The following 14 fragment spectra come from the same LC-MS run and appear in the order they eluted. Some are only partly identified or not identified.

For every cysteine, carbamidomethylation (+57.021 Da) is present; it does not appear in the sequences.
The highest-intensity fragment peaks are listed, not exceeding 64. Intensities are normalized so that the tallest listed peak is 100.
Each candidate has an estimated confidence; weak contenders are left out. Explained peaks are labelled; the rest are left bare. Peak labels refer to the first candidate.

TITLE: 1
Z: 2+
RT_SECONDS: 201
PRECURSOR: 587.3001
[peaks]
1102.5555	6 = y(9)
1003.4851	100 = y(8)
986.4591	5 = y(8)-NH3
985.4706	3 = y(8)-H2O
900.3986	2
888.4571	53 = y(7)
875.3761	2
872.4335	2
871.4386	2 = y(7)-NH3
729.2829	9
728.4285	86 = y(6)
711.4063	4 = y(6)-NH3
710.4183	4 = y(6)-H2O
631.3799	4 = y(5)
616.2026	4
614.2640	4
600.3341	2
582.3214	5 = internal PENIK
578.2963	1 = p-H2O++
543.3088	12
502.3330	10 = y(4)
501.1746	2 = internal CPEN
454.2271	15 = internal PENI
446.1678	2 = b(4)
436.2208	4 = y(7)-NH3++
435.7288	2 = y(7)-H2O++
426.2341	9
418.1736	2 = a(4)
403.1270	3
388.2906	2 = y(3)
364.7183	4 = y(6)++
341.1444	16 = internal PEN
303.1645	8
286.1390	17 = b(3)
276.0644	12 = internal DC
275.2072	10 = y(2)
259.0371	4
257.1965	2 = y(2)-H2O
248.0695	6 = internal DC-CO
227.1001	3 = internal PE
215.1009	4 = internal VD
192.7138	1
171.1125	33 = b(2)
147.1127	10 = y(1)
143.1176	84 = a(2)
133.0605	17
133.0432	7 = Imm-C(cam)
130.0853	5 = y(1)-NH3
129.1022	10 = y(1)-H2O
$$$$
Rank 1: AVDCPENIKK [0.99]
Formula: C49H84N14O17S; Precursor mass error: -0.3 ppm

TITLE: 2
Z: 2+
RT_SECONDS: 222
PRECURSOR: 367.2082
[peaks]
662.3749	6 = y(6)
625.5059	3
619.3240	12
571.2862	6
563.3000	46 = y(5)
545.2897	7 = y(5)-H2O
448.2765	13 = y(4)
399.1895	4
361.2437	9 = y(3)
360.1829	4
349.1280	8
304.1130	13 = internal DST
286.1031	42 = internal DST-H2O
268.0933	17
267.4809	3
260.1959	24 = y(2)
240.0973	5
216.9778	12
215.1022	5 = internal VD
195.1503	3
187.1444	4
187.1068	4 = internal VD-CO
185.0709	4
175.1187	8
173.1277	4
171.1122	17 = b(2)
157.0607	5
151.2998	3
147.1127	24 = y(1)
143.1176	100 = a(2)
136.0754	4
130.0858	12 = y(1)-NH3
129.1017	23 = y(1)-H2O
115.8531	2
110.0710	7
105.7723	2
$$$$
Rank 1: AVDSTLK [0.99]
Formula: C31H56N8O12; Precursor mass error: +0.1 ppm

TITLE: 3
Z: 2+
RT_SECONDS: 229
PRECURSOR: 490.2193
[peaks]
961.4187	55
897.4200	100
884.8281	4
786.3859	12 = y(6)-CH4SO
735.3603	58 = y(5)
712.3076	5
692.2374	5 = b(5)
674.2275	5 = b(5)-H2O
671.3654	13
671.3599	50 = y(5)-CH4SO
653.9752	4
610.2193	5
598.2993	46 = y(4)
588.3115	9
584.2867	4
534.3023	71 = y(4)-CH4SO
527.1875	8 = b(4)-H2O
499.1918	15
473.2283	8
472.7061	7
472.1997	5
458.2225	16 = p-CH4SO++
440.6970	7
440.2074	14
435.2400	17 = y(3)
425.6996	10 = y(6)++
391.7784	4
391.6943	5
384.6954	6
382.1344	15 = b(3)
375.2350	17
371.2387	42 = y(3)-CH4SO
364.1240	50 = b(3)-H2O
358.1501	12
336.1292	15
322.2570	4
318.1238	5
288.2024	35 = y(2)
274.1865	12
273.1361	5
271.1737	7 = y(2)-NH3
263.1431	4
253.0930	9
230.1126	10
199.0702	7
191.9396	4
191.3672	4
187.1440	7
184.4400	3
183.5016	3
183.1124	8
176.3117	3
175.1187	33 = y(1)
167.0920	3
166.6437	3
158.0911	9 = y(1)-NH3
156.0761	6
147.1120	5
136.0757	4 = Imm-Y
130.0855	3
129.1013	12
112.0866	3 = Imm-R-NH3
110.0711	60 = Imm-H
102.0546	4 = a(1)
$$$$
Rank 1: EDHYM[Oxidation]LR [0.99]
Formula: C41H62N12O14S; Precursor mass error: +1.2 ppm

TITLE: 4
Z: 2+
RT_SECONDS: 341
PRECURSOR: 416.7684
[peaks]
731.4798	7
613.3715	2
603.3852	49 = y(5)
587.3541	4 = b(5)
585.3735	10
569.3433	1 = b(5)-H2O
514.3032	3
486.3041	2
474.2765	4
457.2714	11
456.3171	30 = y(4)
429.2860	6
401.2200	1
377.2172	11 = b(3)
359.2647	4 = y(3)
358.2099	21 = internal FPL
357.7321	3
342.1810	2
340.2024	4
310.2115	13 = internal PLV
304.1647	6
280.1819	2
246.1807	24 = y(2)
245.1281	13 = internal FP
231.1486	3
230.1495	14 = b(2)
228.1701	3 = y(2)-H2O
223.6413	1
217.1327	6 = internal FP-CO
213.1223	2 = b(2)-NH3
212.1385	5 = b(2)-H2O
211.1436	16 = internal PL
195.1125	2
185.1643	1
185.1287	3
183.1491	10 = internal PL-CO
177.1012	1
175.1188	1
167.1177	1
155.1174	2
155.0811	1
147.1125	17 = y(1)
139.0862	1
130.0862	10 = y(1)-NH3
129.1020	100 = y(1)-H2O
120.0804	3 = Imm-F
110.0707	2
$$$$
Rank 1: KTFPLVK [0.45]; or KTFLPVK [0.20]; or TKFLPVK [0.10]

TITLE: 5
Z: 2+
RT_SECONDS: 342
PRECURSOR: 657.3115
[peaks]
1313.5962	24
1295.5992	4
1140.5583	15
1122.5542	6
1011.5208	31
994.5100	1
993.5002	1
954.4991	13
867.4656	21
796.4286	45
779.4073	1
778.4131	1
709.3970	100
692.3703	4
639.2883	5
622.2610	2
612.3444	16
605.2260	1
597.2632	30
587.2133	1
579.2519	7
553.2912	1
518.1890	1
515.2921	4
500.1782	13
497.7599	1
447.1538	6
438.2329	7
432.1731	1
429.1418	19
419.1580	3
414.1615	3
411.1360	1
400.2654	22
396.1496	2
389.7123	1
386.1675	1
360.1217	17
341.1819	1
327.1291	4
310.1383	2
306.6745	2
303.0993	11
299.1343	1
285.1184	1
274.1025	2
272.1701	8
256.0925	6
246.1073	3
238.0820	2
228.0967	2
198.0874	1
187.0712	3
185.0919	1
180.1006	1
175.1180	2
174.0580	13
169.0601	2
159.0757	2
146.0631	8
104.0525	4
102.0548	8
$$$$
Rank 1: not identified

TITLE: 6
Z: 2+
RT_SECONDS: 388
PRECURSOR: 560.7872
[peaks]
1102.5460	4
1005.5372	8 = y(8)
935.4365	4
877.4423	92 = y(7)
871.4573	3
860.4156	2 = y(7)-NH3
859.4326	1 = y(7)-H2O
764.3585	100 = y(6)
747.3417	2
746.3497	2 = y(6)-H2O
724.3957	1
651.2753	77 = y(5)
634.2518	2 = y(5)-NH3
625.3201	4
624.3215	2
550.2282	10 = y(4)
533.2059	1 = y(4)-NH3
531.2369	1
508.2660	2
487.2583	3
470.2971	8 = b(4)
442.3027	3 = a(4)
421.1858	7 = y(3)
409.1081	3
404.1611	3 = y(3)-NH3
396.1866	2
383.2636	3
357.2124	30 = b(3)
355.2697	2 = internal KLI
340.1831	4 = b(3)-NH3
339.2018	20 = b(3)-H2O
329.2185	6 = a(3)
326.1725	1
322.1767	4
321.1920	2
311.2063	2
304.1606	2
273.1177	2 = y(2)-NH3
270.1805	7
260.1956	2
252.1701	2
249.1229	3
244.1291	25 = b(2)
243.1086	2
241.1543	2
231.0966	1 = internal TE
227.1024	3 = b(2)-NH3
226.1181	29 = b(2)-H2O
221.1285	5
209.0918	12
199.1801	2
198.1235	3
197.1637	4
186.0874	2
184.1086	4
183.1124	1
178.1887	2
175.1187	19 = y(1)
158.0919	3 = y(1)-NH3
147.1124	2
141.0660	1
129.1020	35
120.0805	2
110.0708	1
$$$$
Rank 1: DKLITEMDR [0.99]
Formula: C46H81N13O17S; Precursor mass error: +0.4 ppm

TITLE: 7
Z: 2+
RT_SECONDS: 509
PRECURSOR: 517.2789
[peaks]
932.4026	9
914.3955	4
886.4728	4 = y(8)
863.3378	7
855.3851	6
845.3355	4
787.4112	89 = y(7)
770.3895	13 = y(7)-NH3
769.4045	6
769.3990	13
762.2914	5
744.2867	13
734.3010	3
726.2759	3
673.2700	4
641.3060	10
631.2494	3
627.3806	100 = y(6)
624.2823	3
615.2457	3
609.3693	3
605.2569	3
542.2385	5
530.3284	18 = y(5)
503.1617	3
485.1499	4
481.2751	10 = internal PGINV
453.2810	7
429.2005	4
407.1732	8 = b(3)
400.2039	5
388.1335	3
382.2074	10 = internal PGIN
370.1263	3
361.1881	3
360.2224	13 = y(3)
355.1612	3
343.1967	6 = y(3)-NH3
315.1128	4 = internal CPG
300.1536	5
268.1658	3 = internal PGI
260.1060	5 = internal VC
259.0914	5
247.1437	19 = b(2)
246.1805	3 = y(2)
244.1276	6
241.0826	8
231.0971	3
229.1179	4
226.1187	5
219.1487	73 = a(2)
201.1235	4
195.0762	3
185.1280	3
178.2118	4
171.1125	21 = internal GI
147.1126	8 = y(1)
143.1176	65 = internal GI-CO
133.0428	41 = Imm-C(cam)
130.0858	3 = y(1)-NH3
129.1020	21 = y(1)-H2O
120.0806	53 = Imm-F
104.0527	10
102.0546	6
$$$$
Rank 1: FVCPGINVK [0.99]
Formula: C47H76N12O12S; Precursor mass error: +0.6 ppm

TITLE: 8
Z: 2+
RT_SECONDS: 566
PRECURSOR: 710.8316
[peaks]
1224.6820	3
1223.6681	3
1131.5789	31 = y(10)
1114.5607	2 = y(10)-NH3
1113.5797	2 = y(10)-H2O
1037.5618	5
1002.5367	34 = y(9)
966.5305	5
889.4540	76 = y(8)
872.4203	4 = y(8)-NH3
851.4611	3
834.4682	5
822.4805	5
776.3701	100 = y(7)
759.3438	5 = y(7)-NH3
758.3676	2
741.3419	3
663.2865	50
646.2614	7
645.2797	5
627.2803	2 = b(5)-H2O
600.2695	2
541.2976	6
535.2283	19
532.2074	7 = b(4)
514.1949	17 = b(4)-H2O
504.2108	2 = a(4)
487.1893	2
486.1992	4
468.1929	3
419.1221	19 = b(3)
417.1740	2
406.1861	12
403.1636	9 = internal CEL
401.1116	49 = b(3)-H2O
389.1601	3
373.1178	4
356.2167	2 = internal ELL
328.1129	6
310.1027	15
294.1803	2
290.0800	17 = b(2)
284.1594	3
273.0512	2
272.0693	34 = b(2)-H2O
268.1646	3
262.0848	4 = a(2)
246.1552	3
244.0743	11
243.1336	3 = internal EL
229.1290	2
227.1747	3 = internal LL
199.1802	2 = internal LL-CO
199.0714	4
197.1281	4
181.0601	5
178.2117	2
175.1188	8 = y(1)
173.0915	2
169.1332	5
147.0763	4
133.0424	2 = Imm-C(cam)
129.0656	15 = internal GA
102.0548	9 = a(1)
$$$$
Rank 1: ECELLMVDGAQR [0.85]
Formula: C57H97N17O21S2; Precursor mass error: +0.0 ppm

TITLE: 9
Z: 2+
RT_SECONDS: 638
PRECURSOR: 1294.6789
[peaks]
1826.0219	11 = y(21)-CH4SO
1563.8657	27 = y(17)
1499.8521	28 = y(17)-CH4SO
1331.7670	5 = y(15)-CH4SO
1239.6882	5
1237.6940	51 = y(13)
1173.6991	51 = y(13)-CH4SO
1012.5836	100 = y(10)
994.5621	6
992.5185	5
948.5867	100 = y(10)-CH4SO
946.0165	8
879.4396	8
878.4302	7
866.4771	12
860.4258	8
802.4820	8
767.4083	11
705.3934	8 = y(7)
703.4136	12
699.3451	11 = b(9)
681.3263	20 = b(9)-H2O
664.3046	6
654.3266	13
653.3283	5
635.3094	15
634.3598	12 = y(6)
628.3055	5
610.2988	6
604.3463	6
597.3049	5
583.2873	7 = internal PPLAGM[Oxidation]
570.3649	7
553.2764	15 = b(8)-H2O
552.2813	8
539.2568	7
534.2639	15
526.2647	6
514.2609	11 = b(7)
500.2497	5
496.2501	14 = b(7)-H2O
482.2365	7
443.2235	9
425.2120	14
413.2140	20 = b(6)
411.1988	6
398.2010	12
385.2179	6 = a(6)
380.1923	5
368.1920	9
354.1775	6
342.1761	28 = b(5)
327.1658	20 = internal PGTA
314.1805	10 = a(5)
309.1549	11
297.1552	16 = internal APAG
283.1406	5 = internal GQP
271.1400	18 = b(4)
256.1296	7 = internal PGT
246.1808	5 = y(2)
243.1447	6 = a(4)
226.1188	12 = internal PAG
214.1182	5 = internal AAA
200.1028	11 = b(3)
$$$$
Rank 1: GAAAAATGQPGTAPAGTPGAPPLAGM[Oxidation]AIVK [0.90]
Formula: C112H186N32O36S; Precursor mass error: +0.2 ppm

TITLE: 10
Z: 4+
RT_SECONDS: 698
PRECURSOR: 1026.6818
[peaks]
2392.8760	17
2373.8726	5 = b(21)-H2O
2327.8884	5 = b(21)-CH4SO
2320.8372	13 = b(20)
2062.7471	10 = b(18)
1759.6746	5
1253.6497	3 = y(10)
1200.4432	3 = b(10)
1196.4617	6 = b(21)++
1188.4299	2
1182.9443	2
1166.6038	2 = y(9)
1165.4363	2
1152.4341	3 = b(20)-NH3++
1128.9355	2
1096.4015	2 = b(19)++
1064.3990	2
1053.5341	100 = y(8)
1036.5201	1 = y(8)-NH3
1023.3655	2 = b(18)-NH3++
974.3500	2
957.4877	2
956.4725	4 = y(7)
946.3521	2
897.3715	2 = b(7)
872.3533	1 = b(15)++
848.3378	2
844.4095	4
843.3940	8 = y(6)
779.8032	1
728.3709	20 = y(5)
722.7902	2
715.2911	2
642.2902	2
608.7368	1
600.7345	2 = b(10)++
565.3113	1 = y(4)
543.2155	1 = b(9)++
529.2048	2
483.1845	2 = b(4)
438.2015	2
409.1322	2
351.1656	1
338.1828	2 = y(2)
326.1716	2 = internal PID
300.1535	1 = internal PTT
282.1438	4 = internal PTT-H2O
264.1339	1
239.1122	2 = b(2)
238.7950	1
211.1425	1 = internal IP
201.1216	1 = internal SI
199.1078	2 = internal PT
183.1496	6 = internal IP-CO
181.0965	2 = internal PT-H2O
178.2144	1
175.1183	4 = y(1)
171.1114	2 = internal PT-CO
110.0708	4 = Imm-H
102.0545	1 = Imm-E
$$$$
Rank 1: HTEDREEGMDVEEGEM[Oxidation]GDEEAPTTCSIPIDYNLYR [0.80]; or HTEDREEGM[Oxidation]DVEEGEMGDEEAPTTCSIPIDYNLYR [0.20]

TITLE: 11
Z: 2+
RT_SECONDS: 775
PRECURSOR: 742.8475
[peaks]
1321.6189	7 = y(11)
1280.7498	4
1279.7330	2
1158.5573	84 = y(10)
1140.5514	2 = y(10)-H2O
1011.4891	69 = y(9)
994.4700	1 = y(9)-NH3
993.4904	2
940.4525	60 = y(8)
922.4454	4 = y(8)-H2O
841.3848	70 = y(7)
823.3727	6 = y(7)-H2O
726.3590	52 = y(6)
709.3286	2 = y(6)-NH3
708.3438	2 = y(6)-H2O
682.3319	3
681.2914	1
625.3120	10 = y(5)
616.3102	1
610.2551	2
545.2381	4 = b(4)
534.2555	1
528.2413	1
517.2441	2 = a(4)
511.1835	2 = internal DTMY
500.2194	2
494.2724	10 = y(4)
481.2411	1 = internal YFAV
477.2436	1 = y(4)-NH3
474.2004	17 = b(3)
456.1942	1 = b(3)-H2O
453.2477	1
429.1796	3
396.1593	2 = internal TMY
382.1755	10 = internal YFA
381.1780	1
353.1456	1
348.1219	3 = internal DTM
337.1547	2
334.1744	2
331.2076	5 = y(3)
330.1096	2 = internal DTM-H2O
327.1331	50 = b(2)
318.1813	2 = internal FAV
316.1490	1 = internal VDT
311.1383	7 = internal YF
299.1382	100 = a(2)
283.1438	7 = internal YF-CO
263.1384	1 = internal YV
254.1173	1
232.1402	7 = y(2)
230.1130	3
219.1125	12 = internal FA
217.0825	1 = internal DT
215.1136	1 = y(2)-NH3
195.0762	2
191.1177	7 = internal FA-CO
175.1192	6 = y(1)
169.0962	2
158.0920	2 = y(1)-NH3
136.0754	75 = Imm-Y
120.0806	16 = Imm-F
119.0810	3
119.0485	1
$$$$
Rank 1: YYFAVDTMYVGR [0.99]
Formula: C70H97N15O19S; Precursor mass error: -0.1 ppm

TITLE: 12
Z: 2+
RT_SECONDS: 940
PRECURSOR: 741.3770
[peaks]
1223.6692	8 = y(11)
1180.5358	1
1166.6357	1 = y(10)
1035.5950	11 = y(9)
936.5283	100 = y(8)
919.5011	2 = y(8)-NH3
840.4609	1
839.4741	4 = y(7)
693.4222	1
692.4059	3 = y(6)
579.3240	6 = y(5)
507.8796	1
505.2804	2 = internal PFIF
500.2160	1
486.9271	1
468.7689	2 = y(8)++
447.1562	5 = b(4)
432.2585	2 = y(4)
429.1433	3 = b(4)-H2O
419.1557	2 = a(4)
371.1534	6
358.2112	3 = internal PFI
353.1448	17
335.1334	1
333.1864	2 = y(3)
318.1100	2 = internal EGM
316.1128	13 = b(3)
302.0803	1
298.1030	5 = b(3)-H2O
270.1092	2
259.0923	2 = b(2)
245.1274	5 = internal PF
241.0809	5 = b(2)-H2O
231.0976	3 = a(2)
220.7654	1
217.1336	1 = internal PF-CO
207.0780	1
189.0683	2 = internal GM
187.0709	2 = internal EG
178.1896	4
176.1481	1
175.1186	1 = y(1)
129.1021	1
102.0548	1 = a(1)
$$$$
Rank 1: EEGMVPFIFVGTR [0.99]
Formula: C68H104N16O19S; Precursor mass error: +0.7 ppm

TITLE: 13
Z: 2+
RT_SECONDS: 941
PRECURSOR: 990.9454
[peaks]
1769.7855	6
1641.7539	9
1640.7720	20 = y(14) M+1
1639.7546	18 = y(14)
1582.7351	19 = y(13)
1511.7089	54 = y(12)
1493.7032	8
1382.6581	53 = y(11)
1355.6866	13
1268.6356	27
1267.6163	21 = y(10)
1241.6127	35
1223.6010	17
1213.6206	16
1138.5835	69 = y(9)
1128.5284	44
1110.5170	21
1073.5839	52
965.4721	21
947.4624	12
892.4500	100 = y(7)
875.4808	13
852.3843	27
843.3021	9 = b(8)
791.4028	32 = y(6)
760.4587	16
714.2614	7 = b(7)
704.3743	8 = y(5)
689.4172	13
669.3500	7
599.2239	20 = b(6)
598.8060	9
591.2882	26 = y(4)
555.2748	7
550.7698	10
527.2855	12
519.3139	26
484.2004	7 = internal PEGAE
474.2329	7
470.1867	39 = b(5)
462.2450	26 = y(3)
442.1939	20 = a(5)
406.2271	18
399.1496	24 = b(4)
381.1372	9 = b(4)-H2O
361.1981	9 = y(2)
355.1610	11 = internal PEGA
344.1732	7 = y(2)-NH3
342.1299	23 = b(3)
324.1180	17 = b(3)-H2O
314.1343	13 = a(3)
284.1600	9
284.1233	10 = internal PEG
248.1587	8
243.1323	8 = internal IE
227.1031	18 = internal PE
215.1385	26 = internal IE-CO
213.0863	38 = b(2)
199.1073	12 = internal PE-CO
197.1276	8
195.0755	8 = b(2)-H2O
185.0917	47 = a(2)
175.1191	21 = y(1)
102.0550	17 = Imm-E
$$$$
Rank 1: DPEGAEDEFVTSIETWR [0.99]
Formula: C86H125N21O33; Precursor mass error: +0.7 ppm

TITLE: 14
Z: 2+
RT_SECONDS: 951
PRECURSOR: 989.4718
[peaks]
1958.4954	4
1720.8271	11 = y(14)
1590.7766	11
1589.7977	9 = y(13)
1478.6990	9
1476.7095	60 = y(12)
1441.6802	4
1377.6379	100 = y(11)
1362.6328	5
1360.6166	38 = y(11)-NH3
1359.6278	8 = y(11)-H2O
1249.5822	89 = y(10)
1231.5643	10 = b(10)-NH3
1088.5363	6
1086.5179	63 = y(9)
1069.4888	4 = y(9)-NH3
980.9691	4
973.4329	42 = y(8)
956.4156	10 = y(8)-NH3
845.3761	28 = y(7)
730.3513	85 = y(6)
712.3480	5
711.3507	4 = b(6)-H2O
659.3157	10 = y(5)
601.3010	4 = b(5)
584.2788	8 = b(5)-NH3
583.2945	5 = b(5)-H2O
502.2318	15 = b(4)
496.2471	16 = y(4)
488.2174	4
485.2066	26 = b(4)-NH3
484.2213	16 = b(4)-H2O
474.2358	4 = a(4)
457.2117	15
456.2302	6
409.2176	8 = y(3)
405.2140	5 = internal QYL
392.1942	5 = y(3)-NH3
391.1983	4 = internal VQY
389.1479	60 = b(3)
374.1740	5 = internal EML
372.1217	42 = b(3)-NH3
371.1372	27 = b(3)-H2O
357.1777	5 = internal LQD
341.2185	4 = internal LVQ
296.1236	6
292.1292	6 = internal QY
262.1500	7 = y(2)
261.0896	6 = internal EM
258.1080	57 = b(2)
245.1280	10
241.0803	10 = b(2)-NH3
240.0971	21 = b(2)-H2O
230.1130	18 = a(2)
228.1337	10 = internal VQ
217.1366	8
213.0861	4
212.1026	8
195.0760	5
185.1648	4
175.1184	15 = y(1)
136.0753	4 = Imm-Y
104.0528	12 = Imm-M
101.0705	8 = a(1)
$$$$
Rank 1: QEMLVQYLQDAYSFSR [0.99]
Formula: C88H132N22O28S; Precursor mass error: -0.6 ppm

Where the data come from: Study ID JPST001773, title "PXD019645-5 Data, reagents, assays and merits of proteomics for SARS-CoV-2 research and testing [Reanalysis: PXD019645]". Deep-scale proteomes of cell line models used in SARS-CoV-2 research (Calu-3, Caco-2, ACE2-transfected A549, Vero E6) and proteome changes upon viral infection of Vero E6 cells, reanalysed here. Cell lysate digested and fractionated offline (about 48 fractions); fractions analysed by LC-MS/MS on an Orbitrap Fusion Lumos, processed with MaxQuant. The enzyme used for digestion was trypsin. The measurements were made on Orbitrap Fusion Lumos.